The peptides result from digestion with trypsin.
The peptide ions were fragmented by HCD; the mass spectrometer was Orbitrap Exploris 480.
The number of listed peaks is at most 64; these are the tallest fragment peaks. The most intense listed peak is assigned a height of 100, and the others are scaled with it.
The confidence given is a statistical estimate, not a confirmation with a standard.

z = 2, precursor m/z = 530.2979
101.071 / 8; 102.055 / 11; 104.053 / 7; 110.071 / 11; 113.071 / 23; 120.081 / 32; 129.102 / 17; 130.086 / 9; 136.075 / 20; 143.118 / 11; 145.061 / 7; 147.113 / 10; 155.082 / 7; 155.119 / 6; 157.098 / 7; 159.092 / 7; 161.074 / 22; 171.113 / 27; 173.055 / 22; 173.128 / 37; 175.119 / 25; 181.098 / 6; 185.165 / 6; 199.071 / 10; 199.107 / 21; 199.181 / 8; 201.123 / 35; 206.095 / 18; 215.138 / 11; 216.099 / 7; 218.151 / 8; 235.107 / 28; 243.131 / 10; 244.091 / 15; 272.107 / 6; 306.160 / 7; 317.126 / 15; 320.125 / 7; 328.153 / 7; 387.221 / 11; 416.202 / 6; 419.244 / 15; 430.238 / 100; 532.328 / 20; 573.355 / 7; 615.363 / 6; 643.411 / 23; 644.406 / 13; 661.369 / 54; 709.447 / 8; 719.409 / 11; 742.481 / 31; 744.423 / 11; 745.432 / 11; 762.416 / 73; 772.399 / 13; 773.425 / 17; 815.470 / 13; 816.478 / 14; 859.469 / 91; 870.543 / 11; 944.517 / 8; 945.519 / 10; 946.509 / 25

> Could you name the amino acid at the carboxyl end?
Arginine (R).

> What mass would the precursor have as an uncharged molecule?
The neutral mass is 1058.581 Da, from (m/z − 1.00728) × 2.

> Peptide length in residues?
The peptide has 9 residues.

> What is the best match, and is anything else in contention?
LSPTELLMR - 99%

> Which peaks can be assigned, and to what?
immonium E (102.055); immonium M (104.053); internal-PT-CO (171.113); a_2 (173.128); y_1 (175.119); internal-PT-H2O (181.098); internal-PT (199.107); b_2 (201.123); y_2 (306.160); internal-PTE (328.153); y_3 (419.244); y_7(2+) (430.238); y_4 (532.328); y_5 (661.369); y_6 (762.416); y_7 (859.469); y_8 (946.509)

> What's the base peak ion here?
The annotation at m/z 430.238 is y_7(2+), which stands for the last 7 residues (PTELLMR), charge 2+.

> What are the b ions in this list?
b2.

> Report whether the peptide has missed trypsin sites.
Missed sites: 0.